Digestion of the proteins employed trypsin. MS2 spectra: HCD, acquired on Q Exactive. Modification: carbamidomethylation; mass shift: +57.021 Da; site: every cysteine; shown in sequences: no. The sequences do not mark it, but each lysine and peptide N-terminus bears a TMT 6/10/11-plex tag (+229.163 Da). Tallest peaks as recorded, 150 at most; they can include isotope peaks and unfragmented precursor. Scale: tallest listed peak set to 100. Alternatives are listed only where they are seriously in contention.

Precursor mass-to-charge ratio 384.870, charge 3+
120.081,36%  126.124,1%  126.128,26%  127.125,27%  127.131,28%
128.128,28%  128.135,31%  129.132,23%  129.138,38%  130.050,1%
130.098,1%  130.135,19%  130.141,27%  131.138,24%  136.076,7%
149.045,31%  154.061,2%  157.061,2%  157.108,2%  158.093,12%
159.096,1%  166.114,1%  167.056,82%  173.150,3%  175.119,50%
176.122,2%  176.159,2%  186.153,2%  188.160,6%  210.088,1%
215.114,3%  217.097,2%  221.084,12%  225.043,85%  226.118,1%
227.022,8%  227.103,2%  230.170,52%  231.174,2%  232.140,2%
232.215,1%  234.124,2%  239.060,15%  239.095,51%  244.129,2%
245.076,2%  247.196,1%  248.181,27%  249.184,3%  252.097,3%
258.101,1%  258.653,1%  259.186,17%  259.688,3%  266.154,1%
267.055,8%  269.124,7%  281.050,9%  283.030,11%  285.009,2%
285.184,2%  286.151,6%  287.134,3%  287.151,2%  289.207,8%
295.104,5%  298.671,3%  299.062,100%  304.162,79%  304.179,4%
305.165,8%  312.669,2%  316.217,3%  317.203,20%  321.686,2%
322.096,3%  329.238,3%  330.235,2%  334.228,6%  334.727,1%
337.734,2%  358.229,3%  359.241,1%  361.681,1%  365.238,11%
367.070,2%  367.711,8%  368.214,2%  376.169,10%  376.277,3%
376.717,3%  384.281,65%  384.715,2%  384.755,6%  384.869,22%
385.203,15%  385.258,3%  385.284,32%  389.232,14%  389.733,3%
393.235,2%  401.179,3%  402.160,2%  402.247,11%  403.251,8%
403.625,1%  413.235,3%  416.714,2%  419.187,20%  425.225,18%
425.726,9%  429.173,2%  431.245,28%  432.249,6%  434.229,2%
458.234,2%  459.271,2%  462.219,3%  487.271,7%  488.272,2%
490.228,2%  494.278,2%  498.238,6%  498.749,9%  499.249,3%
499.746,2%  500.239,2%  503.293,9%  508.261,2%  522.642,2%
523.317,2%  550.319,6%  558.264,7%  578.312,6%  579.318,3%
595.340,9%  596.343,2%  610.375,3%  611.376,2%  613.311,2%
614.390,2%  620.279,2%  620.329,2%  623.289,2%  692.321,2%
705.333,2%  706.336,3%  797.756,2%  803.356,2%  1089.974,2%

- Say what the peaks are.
  175.12  y1
304.16  y2
419.19  y3
361.68  y5++
317.20  b1
431.25  b2
578.31  b3
367.71  b4++
425.23  b5++
157.11  y1-H2O
158.09  y1-NH3
286.15  y2-H2O
287.13  y2-NH3
401.18  y3-H2O
402.16  y3-NH3
558.26  y4-NH3
705.33  y5-NH3
413.24  b2-H2O
416.71  b5-NH3++
289.21  a1
550.32  a3
384.87  precursor+++
120.08  Imm-F
230.17  whole tag
126.12  tag reporter
126.13  tag reporter
127.13  tag reporter
127.13  tag reporter
128.13  tag reporter
128.14  tag reporter
129.13  tag reporter
129.14  tag reporter
130.14  tag reporter
130.14  tag reporter
131.14  tag reporter
159.10  y1-NH3 isotope
176.12  y1 isotope
231.17  whole tag isotope
305.17  y2 isotope
368.21  b4++ isotope
385.20  precursor+++ isotope
425.73  b5++ isotope
432.25  b2 isotope
579.32  b3 isotope

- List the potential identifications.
  SNFRDER
Posterior probability: 99%

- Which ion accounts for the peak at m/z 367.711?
  At m/z 367.711: b4++, corresponding to the first 4 residues (SNFR), charge 2+.